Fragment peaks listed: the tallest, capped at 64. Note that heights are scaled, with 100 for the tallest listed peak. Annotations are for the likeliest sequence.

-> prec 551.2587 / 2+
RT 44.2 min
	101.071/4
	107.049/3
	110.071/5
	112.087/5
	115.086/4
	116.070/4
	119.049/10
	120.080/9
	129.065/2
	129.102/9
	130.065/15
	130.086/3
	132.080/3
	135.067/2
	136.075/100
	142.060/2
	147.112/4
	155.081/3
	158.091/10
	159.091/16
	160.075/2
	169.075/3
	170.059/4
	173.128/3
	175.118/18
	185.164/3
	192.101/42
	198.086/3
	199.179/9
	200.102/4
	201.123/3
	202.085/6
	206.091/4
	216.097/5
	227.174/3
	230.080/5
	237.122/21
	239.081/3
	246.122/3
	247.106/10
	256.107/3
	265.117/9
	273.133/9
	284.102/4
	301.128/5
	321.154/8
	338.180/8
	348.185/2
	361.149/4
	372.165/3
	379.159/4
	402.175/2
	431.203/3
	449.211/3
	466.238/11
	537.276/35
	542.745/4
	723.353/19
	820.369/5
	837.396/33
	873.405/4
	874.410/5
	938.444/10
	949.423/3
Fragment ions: {"175.118": "y1", "338.180": "y2", "466.238": "y3", "537.276": "y4", "723.353": "y5", "837.396": "y6", "938.444": "y7", "265.117": "b2", "379.159": "b3", "158.091": "y1-NH3", "321.154": "y2-NH3", "449.211": "y3-NH3", "820.369": "y6-NH3", "247.106": "b2-H2O", "361.149": "b3-H2O", "237.122": "a2", "542.745": "prec-NH3 2+", "198.086": "TN-H2O internal", "200.102": "AQ internal", "216.097": "TN internal", "273.133": "NW-CO internal", "301.128": "NW internal", "372.165": "NWA internal", "402.175": "TNW internal", "101.071": "Imm-Q", "112.087": "Imm-R-NH3", "136.075": "Imm-Y", "159.091": "Imm-W"}
First choice: YTNWAQYR
Est. probability: 99%
PTMs: none; Share of listed intensity explained: 65%; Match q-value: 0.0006; Neutral mass: 1100.503 Da; Order taken from the database: none

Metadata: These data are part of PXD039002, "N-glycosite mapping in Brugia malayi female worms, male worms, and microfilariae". Organism: Brugia malayi. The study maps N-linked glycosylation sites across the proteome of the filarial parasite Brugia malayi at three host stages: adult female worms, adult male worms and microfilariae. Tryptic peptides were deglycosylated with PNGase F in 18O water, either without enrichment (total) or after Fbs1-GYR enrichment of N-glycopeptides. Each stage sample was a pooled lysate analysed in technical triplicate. Recorded for this sample: material: microfilariae; time: microfilariae; treatment: PNGase F deglycosylation in 18O water; extract: total tryptic peptides (no enrichment). The sample was digested using trypsin. MS/MS on Q Exactive, fragmentation by HCD.